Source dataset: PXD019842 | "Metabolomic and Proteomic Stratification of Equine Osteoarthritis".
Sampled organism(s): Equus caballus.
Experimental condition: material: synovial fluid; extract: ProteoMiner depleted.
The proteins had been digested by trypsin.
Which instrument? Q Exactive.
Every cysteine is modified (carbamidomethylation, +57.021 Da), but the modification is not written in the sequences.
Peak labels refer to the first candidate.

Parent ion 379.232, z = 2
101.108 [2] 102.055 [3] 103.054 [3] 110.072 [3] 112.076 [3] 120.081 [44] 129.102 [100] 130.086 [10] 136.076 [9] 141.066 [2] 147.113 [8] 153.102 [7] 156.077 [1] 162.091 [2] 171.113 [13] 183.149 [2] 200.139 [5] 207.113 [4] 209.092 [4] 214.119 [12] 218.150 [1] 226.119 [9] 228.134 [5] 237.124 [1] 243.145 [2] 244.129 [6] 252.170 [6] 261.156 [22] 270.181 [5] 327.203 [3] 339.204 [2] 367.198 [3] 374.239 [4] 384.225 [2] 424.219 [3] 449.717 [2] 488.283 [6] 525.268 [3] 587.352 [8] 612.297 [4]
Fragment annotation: y1 at 147.11 | y2 at 261.16 | y3 at 374.24 | y4 at 488.28 | y5 at 587.35 | b2 at 171.11 | b3 at 270.18 | b4 at 384.23 | y1-18 at 129.10 | y1-17 at 130.09 | y2-18 at 243.15 | y2-17 at 244.13 | b2-18 at 153.10 | b3-18 at 252.17 | b4-17 at 367.20 | internal VNL at 327.20 | K immonium at 101.11
Suggested sequence: LGVNLNK
Assignment confidence: confident, 99%
Not ruled out: -
Mods: none
Elemental formula: C33H60N10O10
Monoisotopic mass: 756.4494 Da
Bonds covered: 5 of 6
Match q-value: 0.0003
Protein match: Failed axon connections homolog, metaxin like GST domain containing (FAXC, A0A9L0R109)
Neutral mass: 756.449 Da
Residues whose order the peaks leave open: L1-G2